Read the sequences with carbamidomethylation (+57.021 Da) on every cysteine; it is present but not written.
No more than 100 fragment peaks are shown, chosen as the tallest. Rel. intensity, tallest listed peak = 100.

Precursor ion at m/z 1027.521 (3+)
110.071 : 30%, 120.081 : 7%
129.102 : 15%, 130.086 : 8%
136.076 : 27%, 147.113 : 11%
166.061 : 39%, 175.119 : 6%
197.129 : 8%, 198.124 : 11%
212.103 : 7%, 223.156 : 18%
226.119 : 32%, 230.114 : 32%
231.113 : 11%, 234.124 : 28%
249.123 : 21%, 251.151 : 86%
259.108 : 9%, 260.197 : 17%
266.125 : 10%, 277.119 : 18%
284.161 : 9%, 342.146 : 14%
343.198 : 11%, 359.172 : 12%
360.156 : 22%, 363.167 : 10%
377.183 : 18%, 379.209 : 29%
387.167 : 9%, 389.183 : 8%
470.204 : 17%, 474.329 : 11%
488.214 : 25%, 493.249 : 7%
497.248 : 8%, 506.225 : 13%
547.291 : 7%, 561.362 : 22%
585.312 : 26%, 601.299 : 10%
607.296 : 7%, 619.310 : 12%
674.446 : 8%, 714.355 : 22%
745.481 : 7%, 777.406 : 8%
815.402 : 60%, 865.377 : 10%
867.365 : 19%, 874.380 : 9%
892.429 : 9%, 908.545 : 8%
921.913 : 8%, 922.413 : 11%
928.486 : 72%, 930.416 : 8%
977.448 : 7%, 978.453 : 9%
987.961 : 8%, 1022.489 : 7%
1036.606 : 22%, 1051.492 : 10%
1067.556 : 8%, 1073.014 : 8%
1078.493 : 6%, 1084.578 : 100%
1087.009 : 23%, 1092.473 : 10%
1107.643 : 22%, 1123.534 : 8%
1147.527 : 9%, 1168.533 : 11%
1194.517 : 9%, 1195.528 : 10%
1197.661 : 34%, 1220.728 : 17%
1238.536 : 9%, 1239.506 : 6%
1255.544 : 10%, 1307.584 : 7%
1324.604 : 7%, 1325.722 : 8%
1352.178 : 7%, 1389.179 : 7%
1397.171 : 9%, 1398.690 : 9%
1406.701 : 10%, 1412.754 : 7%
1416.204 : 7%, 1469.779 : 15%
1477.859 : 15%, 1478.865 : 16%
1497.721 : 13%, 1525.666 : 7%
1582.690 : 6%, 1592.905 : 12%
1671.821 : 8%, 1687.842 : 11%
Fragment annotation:
147.113  y1
260.197  y2
474.329  y4
561.362  y5
674.446  y6
745.481  y7
908.545  y8
1036.606  y10
1107.643  y11
1220.728  y12
1477.859  y15
1592.905  y16
251.151  b2
379.209  b3
493.249  b4
607.296  b5
777.406  b7
892.429  b8
1051.492  b20 2+
1087.009  b21 2+
1168.533  b22 2+
129.102  y1-H2O
130.086  y1-NH3
1406.701  y27-H2O 2+
921.913  b17-H2O 2+
978.453  b18-H2O 2+
1078.493  b21-NH3 2+
1195.528  b23-NH3 2+
223.156  a2
363.167  int. AGAY
110.071  H immonium
136.076  Y immonium
922.413  b17-H2O 2+ isotope
1478.865  y15 isotope
Rank 1: IHQNNGLDTEN[Deamidated]NHN[Deamidated]GSLLAGAYAISTLIK
Chance of being right: 40%
Other possibilities: IHQNNGLDTENN[Deamidated]HN[Deamidated]GSLLAGAYAISTLIK, probability 30%; IHQNNGLDTENN[Deamidated]HNGSLLAGAYAISTLIK isolated at M+1, probability 10%; IHQNNGLDTEN[Deamidated]NHNGSLLAGAYAISTLIK isolated at M+1, probability 5%

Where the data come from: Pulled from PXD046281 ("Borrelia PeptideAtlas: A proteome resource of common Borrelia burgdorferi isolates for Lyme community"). The sample is from Borreliella burgdorferi. The sample: run type: fraction series; strain: B31-5A4; extract: total proteome, high pH reversed-phase fractionation; fraction: fraction 9.